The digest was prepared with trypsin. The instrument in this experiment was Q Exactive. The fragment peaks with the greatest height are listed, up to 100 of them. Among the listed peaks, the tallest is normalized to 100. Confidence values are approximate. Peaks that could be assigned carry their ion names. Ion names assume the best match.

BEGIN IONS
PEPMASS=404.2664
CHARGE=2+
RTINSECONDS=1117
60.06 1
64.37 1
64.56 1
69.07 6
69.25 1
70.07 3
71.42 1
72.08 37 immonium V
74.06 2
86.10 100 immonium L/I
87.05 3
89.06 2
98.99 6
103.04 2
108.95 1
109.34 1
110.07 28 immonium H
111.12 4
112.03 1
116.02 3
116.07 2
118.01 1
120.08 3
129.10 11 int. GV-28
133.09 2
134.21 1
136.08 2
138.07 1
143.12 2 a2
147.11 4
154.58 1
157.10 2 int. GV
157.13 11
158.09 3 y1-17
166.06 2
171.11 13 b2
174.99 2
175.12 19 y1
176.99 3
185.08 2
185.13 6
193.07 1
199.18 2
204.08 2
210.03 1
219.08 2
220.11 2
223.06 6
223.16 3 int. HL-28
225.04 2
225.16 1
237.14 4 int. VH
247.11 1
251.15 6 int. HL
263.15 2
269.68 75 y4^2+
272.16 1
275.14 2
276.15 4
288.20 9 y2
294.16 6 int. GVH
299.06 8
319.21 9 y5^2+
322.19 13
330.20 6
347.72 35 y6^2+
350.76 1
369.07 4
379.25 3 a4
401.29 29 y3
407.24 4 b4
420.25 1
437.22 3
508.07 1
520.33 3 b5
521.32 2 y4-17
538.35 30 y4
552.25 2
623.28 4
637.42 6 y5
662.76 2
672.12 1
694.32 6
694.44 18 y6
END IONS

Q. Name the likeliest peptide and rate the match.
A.
  IGVHLIR 0.99
Apparently also in the isolation window: LAADDFR, charge 2, m/z 404.21; its peaks: 185.13: b2 | 322.19: y2 | 437.22: y3 | 552.25: y4 | 623.28: y5 | 694.32: y6